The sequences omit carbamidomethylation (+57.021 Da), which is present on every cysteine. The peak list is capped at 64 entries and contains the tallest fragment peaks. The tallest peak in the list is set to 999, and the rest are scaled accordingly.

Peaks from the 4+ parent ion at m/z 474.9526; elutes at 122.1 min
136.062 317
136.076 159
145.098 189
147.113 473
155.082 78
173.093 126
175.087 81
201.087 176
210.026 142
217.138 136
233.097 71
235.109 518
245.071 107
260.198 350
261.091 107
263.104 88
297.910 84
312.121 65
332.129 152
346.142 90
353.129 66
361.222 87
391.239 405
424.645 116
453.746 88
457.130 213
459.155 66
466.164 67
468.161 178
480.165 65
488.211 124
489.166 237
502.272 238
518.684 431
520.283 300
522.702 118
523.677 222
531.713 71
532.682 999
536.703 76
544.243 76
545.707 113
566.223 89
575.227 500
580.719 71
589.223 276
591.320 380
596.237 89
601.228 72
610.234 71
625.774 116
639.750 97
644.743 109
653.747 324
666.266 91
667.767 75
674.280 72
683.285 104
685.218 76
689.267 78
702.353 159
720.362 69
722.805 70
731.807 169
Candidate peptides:
1) DFTAPDYSELEAEMLK plus a calcium ion in place of two protons (+37.947 Da), site not determined (prob. 90%)
Assignments:
Y immonium: 136.076
y1: 147.113
a2: 235.109
y2: 260.198
b2: 263.104
int. AEM: 332.129
b3-H2O: 346.142
y3: 391.239
y4-H2O: 502.272
y4: 520.283
y5: 591.320
y11-H2O++: 674.280
y11++: 683.285
b6: 685.218
y6-H2O: 702.353
y6: 720.362
y12-H2O++: 722.805
y12++: 731.807

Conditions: Digested with trypsin. MS instrument: Q Exactive.